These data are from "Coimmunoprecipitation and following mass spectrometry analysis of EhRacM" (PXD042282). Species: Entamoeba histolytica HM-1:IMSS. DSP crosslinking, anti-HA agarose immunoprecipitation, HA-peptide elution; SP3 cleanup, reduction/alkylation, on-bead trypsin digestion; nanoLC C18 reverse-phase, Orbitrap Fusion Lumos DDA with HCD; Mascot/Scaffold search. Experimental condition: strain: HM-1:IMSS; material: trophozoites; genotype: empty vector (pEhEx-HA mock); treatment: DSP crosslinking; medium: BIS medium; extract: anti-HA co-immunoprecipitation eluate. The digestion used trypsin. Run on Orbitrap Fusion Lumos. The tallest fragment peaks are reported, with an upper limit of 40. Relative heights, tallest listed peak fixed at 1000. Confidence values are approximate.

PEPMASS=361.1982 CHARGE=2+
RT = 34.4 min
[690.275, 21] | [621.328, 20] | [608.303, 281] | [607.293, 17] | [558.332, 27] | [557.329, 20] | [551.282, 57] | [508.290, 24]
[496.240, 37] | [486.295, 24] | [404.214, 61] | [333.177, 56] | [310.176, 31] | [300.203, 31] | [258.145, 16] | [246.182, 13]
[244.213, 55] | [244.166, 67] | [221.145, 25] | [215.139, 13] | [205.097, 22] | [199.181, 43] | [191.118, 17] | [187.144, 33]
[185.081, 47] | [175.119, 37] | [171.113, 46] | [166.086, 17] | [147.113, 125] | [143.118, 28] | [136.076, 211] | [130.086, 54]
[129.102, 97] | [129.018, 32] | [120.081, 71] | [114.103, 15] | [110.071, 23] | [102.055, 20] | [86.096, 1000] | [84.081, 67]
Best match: IGFAGEK
Conf.: almost certain, 99%
Modified residues: none
Molecular formula: C33H52N8O10
Calculated monoisotopic mass: 720.3806 Da
Explained intensity: 69%
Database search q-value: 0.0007
Taxon: Entamoeba histolytica
Marked peaks:
* 147.11 = y1
* 333.18 = y3
* 404.21 = y4
* 551.28 = y5
* 608.30 = y6
* 171.11 = b2
* 129.10 = y1-H2O
* 130.09 = y1-NH3
* 258.15 = y2-H2O
* 143.12 = a2
* 205.10 = int. GF
* 84.08 = imm. K-NH3
* 86.10 = imm. L/I
* 102.06 = imm. E
* 120.08 = imm. F